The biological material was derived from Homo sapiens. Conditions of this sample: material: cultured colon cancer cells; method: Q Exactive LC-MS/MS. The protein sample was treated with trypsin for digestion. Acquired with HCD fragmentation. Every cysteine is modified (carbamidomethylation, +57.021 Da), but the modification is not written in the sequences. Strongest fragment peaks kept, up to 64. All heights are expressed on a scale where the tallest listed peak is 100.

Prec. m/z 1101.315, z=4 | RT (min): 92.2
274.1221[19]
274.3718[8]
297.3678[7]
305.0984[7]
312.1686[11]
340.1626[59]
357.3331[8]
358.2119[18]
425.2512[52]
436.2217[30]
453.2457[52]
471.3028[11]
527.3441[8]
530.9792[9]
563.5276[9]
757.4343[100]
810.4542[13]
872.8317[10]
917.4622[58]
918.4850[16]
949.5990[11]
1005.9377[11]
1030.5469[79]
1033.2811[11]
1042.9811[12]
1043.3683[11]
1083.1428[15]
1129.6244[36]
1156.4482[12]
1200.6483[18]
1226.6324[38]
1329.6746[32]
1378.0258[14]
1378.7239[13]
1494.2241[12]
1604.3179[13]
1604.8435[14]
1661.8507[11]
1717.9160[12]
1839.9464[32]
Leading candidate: LCPGGQLPFLLYGTEVHTDTNKIEEFLEAVLCPPRYPK - 60%
Observed mass: 4401.231 Da
Peak identities:
274.1221[19] = b2+
274.3718[8] = unassigned
297.3678[7] = unassigned
305.0984[7] = unassigned
312.1686[11] = unassigned
340.1626[59] = internal-PGGQ
357.3331[8] = unassigned
358.2119[18] = internal-LPF
425.2512[52] = unassigned
436.2217[30] = unassigned
453.2457[52] = internal-PGGQL
471.3028[11] = unassigned
527.3441[8] = unassigned
530.9792[9] = unassigned
563.5276[9] = unassigned
757.4343[100] = y6+
810.4542[13] = unassigned
872.8317[10] = unassigned
917.4622[58] = y7+
918.4850[16] = unassigned
949.5990[11] = unassigned
1005.9377[11] = unassigned
1030.5469[79] = y8+
1033.2811[11] = unassigned
1042.9811[12] = unassigned
1043.3683[11] = unassigned
1083.1428[15] = unassigned
1129.6244[36] = y9+
1156.4482[12] = unassigned
1200.6483[18] = y10+
1226.6324[38] = unassigned
1329.6746[32] = y11+
1378.0258[14] = unassigned
1378.7239[13] = y23++
1494.2241[12] = unassigned
1604.3179[13] = unassigned
1604.8435[14] = unassigned
1661.8507[11] = unassigned
1717.9160[12] = unassigned
1839.9464[32] = unassigned